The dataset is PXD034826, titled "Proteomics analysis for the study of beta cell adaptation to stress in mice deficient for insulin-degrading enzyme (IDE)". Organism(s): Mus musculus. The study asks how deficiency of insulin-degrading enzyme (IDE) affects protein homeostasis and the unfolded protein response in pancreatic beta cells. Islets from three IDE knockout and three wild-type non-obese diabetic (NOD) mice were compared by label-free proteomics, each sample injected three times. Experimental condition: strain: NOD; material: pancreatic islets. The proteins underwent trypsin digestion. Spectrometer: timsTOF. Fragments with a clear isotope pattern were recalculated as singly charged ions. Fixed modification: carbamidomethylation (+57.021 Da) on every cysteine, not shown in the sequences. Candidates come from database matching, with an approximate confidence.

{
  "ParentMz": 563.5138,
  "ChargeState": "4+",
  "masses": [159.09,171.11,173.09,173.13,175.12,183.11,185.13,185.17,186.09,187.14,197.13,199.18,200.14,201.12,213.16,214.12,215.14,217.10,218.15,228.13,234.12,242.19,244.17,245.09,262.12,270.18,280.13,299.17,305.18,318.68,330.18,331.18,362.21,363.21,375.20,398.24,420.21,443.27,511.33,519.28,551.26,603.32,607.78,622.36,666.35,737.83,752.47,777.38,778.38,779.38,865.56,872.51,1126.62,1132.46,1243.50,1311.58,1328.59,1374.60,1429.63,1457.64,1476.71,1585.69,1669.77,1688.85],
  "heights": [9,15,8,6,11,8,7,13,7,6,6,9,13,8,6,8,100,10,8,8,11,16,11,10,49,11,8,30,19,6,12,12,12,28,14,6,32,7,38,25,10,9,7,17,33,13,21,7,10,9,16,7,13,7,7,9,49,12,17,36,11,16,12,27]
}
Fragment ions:
* 218.15 = y(2)
* 305.18 = y(3)
* 420.21 = y(4)
* 519.28 = y(5)
* 666.35 = y(6)
* 1374.60 = y(12)
* 171.11 = b(2)
* 551.26 = b(5)
* 778.38 = b(7)
* 607.78 = b(11)++
* 1328.59 = b(12)
* 1457.64 = b(13)
* 1585.69 = b(14)
* 200.14 = y(2)-H2O
* 201.12 = y(2)-NH3
* 777.38 = y(7)-NH3
* 1243.50 = y(11)-H2O
* 1311.58 = b(12)-NH3
* 375.20 = int(QFV)
Match: LGEHNINVLEGNEQFVDSAK with a potassium ion in place of a proton (+37.956 Da) (unlocalised) [90%]
Source protein: Anionic trypsin-2 (Prss2, P07146); Residues: 73-92; Protein's organism: Mus musculus